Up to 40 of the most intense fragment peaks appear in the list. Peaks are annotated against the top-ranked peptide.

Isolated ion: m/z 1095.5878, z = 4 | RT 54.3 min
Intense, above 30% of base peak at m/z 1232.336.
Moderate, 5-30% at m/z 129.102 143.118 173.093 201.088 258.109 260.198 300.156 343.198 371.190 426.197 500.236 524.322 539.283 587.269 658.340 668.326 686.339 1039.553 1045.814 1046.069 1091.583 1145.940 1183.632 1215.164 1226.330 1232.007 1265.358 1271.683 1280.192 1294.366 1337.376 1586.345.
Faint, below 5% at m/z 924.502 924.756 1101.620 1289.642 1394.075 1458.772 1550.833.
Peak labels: 260.198 y2+ | 1039.553 y8+ | 1215.164 y21++ | 1232.007 y33+++ | 201.088 b2+ | 258.109 b3+ | 371.190 b4+ | 500.236 b5+ | 587.269 b6+ | 686.339 b7+ | 129.102 y1-H2O+ | 1271.683 y10-H2O+ | 668.326 b7-H2O+ | 173.093 a2+ | 343.198 a4+ | 658.340 a7+ | 300.156 int. EGI | 524.322 int. PANLK
First choice: AEGIESVPANLKAALDELENNSVLKDALGKHIFENFIEIK (60%)
Measured neutral mass: 4378.322 Da

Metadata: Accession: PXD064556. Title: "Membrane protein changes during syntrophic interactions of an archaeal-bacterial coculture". The study covers Nitratidesulfovibrio vulgaris str. Hildenborough and Methanococcus maripaludis S2. Sample details: treatment: monoculture; material: whole cells; medium: CCMA medium, anaerobic, 37 °C; time: stationary phase. Protein cleavage by trypsin. Instrument = Orbitrap Exploris 480; fragmentation = HCD.